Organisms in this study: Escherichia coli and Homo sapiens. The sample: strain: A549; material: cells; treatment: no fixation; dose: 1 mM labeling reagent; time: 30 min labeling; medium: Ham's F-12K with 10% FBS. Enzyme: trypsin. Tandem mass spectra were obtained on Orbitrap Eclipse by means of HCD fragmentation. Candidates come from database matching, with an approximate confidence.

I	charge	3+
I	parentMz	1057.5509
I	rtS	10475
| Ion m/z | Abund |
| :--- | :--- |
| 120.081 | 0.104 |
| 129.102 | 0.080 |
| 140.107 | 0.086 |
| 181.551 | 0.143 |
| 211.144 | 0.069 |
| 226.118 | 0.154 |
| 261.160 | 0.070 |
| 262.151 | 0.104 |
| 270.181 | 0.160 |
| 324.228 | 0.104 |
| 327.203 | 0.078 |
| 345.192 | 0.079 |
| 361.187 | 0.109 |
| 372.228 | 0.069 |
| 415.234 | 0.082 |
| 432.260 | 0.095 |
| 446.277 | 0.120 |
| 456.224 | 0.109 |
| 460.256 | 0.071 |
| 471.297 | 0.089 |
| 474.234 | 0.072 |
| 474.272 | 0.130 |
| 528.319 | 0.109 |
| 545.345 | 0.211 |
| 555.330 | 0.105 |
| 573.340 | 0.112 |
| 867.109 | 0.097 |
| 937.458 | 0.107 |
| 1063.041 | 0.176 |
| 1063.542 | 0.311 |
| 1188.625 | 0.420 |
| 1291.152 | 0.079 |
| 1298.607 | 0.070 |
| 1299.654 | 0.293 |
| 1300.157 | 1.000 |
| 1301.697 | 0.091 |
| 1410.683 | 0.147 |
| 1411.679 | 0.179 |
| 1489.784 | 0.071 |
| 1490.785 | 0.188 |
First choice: GVLFGVPGAFTPGC[Carbamidomethyl]SK[Propionyl]THLPGFVEQAEALK
Reliability: speculative
Measured neutral mass: 3169.631 Da
Matched peaks:
120.081	Imm-F
129.102	a2+
226.118	int PGA
270.181	b3+
415.234	int LPGF
446.277	a5+
474.234	int PGAFT
474.272	b5+
545.345	a6+
555.330	b6-H2O+
573.340	b6+
1063.041	y19++
1063.542	y19++ iso1
1188.625	y11+
1291.152	y24-NH3++
1299.654	y24++